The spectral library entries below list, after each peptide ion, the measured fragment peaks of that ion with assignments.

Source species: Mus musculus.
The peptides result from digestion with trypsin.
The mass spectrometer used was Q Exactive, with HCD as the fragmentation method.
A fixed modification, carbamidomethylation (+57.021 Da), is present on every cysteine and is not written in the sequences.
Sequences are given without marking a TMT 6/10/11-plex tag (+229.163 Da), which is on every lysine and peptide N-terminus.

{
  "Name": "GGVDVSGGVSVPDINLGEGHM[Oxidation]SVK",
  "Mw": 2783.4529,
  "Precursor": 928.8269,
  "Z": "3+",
  "mzs": [110.07, 167.09, 169.10, 185.09, 195.09, 213.09, 226.12, 228.13, 230.17, 326.17, 344.21, 363.70, 376.28, 391.74, 392.21, 402.73, 415.29, 429.73, 440.21, 443.28, 475.34, 513.78, 558.31, 562.38, 645.41, 657.38, 709.41, 744.41, 782.47, 789.43, 801.43, 839.50, 858.45, 957.52, 1025.56, 1026.55, 1044.55, 1115.63, 1125.61, 1143.62],
  "intensities": [0.21, 0.08, 0.07, 0.10, 0.11, 0.44, 0.08, 0.11, 0.28, 0.13, 0.08, 0.13, 0.58, 0.07, 0.14, 0.07, 0.11, 0.13, 0.17, 0.13, 0.19, 0.07, 1.00, 0.48, 0.56, 0.35, 0.08, 0.22, 0.10, 0.06, 0.13, 0.23, 0.51, 0.20, 0.18, 0.43, 0.29, 0.07, 0.15, 0.13],
  "assignment": ["immonium H", "internal GH-CO", "", "internal PD-CO", "internal GH", "internal PD", "", "internal IN", "tag ion", "internal PDI", "b2", "", "y1", "", "", "", "a3", "", "internal PDIN", "b3", "y2", "", "b4", "y3", "y4-CH4SO", "b5", "y4", "b6", "y5-CH4SO", "", "b7", "y6-CH4SO", "b8", "b9", "y8-CH4SO", "b10-H2O", "b10", "a11", "b11-H2O", "b11"]
}
Chance of being right: 0.99

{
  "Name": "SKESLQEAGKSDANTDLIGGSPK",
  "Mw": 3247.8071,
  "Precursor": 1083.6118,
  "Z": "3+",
  "mzs": [122.64, 158.14, 173.15, 176.16, 188.16, 230.17, 376.28, 395.89, 473.33, 560.36, 617.38, 674.40, 674.46, 787.49, 803.50, 860.02, 873.53, 890.54, 900.57, 972.91, 974.55, 987.74, 995.05, 1067.59, 1077.59, 1078.27, 1131.67, 1166.62, 1175.13, 1175.63, 1231.68, 1232.66, 1261.72, 1288.71, 1346.23, 1380.26, 1455.61, 1546.84, 1548.35, 2491.56],
  "intensities": [0.05, 0.05, 0.05, 0.06, 0.05, 0.81, 0.20, 0.06, 1.00, 0.08, 0.09, 0.58, 0.07, 0.15, 0.08, 0.07, 0.08, 0.08, 0.26, 0.07, 0.43, 0.10, 0.07, 0.18, 0.08, 0.30, 0.05, 0.05, 0.16, 0.44, 0.08, 0.05, 0.06, 0.06, 0.05, 0.07, 0.04, 0.18, 0.15, 0.06],
  "assignment": ["", "", "", "", "", "tag ion", "y1", "", "y2", "y3", "y4", "y5", "b2", "y6", "b3", "", "b10²⁺", "b4", "y7", "", "b12²⁺", "", "y16²⁺", "", "", "", "b6", "b16-NH3²⁺", "b16²⁺", "b16²⁺ isotope", "b17²⁺", "", "", "", "", "", "", "", "", ""]
}
Chance of being right: 0.99

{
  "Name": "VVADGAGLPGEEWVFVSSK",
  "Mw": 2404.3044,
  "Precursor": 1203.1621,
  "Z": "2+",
  "mzs": [120.08, 155.08, 159.09, 173.15, 175.16, 176.16, 186.15, 188.16, 198.08, 230.17, 284.12, 301.24, 328.25, 329.24, 376.28, 400.31, 413.17, 428.31, 463.31, 471.35, 499.34, 550.34, 571.25, 599.25, 614.37, 649.41, 671.39, 698.31, 714.43, 742.43, 796.48, 799.45, 845.38, 884.54, 895.54, 912.54, 1081.63, 1082.63, 1324.70, 1493.79],
  "intensities": [0.03, 0.05, 0.06, 0.04, 0.03, 0.04, 0.05, 0.09, 0.02, 1.00, 0.09, 0.34, 0.04, 0.57, 0.16, 0.06, 0.12, 0.36, 0.14, 0.02, 0.15, 0.31, 0.04, 0.05, 0.56, 0.12, 0.15, 0.03, 0.07, 0.15, 0.17, 0.41, 0.02, 0.12, 0.06, 0.23, 0.03, 0.03, 0.02, 0.08],
  "assignment": ["immonium F", "internal PG", "immonium W", "", "", "", "", "", "", "tag ion", "internal PGE", "a1", "", "b1", "y1", "a2", "internal PGEE", "b2", "y2", "a3", "b3", "y3", "", "internal PGEEW", "b4", "y4", "b5", "internal PGEEWV", "a6", "b6", "y5", "b7", "", "a8", "y6", "b8", "y7", "y7 isotope", "b12", "y11"]
}
Chance of being right: 0.99

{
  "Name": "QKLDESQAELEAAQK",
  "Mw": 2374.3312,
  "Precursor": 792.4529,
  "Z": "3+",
  "mzs": [176.16, 188.16, 201.09, 230.17, 243.13, 330.23, 358.23, 376.28, 414.79, 471.31, 472.30, 487.31, 504.34, 536.82, 575.37, 580.34, 588.85, 602.37, 630.37, 635.36, 644.37, 644.87, 646.41, 679.89, 730.41, 730.91, 735.90, 744.41, 757.44, 775.45, 800.95, 801.45, 865.47, 888.54, 888.98, 889.55, 900.99, 943.60, 1017.58, 1110.12],
  "intensities": [0.08, 0.09, 0.07, 0.98, 0.08, 0.09, 0.18, 0.66, 0.07, 0.06, 1.00, 0.11, 0.33, 0.22, 0.43, 0.19, 0.18, 0.25, 0.26, 0.12, 0.47, 0.48, 0.47, 0.38, 0.10, 0.11, 0.07, 0.53, 0.07, 0.26, 0.13, 0.13, 0.13, 0.17, 0.06, 0.08, 0.08, 0.10, 0.06, 0.08],
  "assignment": ["", "", "internal AE", "tag ion", "internal EL", "a1", "b1", "y1", "b3²⁺", "", "b4²⁺", "y2-NH3", "y2", "b5²⁺", "y3", "b6²⁺", "", "", "", "b7-H2O²⁺", "b7²⁺", "b7²⁺ isotope", "y4", "b8²⁺", "", "", "b9-NH3²⁺", "b9²⁺", "y5-H2O", "y5", "b10²⁺", "b10²⁺ isotope", "b11²⁺", "y6", "", "", "b12²⁺", "b4", "y7", ""]
}
Chance of being right: 0.99